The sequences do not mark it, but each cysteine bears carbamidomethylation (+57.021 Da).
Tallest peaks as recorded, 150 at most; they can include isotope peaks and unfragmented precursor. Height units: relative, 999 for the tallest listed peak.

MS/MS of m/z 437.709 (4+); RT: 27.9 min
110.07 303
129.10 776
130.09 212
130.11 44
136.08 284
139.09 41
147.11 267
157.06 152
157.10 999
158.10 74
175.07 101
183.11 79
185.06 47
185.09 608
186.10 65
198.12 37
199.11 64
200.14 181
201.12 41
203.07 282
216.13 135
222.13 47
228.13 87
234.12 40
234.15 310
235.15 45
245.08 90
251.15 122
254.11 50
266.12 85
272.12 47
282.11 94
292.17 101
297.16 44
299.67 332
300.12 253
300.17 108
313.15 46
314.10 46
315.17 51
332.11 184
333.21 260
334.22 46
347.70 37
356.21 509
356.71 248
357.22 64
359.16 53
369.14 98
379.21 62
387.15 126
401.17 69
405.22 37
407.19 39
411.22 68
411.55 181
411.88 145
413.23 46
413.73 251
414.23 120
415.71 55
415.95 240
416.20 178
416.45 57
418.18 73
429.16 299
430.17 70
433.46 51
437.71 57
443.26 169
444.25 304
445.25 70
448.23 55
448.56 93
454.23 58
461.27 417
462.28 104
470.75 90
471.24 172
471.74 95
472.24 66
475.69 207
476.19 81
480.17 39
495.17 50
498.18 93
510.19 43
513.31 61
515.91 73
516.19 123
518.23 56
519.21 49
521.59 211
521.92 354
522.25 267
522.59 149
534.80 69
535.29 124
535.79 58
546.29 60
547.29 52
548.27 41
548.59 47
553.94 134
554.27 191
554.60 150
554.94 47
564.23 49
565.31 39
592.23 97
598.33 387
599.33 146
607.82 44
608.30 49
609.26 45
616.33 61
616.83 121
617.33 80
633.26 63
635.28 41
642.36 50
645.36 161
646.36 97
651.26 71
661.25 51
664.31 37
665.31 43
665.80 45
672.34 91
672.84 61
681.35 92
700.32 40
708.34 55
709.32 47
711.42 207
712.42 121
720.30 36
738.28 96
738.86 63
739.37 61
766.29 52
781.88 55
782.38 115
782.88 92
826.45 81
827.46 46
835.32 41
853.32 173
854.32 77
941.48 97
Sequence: SPSDEYKDN(+0.98)LHQVSK 99%
Modifications: deamidation on N9
Elemental formula: C74H114N20O29
Monoisotopic mass: 1746.8061 Da
From protein: mRNA turnover protein 4 homolog (MRTO4, Q9UKD2)
Position in protein: 80-94
Residues whose order the peaks leave open: none
What each peak is:
a2: 157.10
y1-H2O: 129.10
b2: 185.09
y6²⁺: 356.21
y4: 461.27
y5: 598.33
y13³⁺: 521.92
y5²⁺: 299.67
y2: 234.15
y4-NH3: 444.25
H immonium: 110.07
int PSDE: 429.16
Y immonium: 136.08
int SD: 203.07
y1: 147.11
y13³⁺ iso1: 522.25
y3: 333.21
int PSD: 300.12
y7²⁺: 413.73
y6²⁺ iso1: 356.71
y14⁴⁺: 415.95
y1-NH3: 130.09
y6: 711.42
y14³⁺: 554.27
int SDE: 332.11
int QV-CO: 200.14
y10³⁺: 411.55
y14⁴⁺ iso1: 416.20
y8²⁺: 471.24
y4-H2O: 443.26
y14³⁺ iso1: 554.60
y13³⁺ iso2: 522.59
y5 iso1: 599.33
y10³⁺ iso1: 411.88
y2-H2O: 216.13
b4: 387.15
y9²⁺: 535.29
b5: 516.19
int LH: 251.15
y6 iso1: 712.42
y10²⁺: 616.83
y7²⁺ iso1: 414.23
y13²⁺: 782.38
y5²⁺ iso1: 300.17
y4 iso1: 462.28
int SD-CO: 175.07
int YK: 292.17
b4-H2O: 369.14
y8: 941.48
int PSDEY: 592.23
y8²⁺ iso1: 471.74
int PSD-H2O: 282.11
b5-H2O: 498.18
y11²⁺: 681.35
y13²⁺ iso1: 782.88
y11-H2O²⁺: 672.34
int DE: 245.08
int QV: 228.13
int HQ: 266.12
y7: 826.45
a2 iso1: 158.10
y4-NH3 iso1: 445.25
int PSDE iso1: 430.17
int KDN(+0.98)L: 472.24
b2 iso1: 186.10
y6²⁺ iso2: 357.22
y12²⁺: 738.86
int LHQ: 379.21
y11-H2O²⁺ iso1: 672.84
y9²⁺ iso1: 535.79
y14⁴⁺ iso2: 416.45
precursor⁴⁺: 437.71
a4: 359.16
precursor-NH3⁴⁺: 433.46
b6-H2O: 661.25
int QVS: 315.17
int SDEY: 495.17
b3-H2O: 254.11
b9²⁺: 519.21
y10-NH3²⁺: 608.30
y4-H2O²⁺: 222.13
y14³⁺ iso2: 554.94
int SD-H2O: 185.06
b3: 272.12
y7 iso1: 827.46
int SDE-H2O: 314.10
y3 iso1: 334.22
y2 iso1: 235.15
y1-H2O iso1: 130.11
int QVS-H2O: 297.16
y10-H2O²⁺: 607.82
b9-H2O²⁺: 510.19
b11-H2O²⁺: 635.28
int YKD: 407.19
y7-NH3²⁺: 405.22
y6-NH3²⁺: 347.70

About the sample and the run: Biological source: Homo sapiens. The digestion used trypsin. The spectra were recorded with HCD fragmentation.